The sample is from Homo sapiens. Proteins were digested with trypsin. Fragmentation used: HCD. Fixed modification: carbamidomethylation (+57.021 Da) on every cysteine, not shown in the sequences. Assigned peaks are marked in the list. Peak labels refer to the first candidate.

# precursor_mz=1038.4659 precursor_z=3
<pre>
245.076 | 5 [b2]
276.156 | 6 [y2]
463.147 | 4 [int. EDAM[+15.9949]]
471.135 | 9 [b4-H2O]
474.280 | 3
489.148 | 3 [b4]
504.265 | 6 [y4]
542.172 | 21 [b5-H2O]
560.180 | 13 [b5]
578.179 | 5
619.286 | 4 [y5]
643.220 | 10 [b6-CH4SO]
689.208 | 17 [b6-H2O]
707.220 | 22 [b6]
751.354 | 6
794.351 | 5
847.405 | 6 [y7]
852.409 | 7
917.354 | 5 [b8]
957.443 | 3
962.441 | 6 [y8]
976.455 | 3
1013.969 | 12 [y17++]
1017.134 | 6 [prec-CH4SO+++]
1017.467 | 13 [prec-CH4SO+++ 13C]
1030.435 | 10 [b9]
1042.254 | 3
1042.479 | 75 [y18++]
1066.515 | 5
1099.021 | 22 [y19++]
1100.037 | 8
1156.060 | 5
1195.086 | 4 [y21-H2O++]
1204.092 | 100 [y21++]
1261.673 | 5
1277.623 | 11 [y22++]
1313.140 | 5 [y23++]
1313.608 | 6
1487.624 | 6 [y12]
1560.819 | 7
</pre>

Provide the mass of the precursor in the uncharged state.
It is 3112.376 Da, since (m/z − 1.00728) × 3 gives that value.

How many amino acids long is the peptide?
Its length is 27 residues.

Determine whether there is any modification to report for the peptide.
Yes. Present: oxidation on M6.

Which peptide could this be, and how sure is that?
EDEDAM[+15.9949]PLIGPETLVCHEVDLDDLDEK
Match confidence: confident

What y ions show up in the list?
y2, y4, y5, y7, y8, y12, y17, y18, y19, y21, y22 and y23.

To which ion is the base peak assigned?
The peak at m/z 1204.092 belongs to y21++, i.e. the last 21 residues (PLIGPETLVCHEVDLDDLDEK), charge 2+.